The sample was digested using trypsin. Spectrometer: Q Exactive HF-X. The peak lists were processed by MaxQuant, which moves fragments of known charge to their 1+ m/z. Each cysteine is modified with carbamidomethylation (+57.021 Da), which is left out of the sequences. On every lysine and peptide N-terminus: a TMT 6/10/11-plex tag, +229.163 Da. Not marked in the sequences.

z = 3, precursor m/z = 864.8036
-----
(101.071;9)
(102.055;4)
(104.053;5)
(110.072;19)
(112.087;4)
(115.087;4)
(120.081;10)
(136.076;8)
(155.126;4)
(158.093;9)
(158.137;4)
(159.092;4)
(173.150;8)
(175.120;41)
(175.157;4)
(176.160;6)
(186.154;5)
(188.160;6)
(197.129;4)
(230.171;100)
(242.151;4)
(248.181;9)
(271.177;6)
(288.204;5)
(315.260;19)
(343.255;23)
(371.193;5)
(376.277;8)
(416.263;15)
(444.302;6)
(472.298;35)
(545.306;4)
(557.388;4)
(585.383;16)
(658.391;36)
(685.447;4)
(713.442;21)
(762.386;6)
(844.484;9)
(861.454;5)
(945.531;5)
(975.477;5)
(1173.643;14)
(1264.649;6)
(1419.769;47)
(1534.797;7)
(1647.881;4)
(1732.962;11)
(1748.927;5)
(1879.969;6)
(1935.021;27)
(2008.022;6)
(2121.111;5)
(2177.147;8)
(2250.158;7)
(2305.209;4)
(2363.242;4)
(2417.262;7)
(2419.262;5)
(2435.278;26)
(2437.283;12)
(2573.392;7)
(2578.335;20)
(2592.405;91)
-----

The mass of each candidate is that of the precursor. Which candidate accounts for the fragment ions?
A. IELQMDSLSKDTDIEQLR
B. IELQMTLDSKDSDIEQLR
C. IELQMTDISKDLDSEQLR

B

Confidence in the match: 99%
Fragment annotation: 175.120 y1 +R | 288.204 y2 +L | 416.263 y3 +Q | 545.306 y4 +E | 658.391 y5 +I | 975.477 y8 +DSD | 1419.769 y10 +SK | 1534.797 y11 +D | 1647.881 y12 +L | 1748.927 y13 +T | 1879.969 y14 +M | 2008.022 y15 +Q | 2121.111 y16 +L | 2250.158 y17 +E | 343.255 b1 +I | 472.298 b2 +E | 585.383 b3 +L | 713.442 b4 +Q | 844.484 b5 +M | 945.531 b6 +T | 1173.643 b8 +LD | 1732.962 b11 +SKD | 1935.021 b13 +SD | 2177.147 b15 +IE | 2305.209 b16 +Q | 158.093 y1-NH3 | 271.177 y2-NH3 | 315.260 a1 | 444.302 a2 | 557.388 a3 | 685.447 a4 | 2592.405 parent | 242.151 int(LQ) | 371.193 int(ELQ) | 101.071 immonium Q | 102.055 immonium E | 104.053 immonium M | 112.087 immonium R-NH3 | 230.171 cleaved tag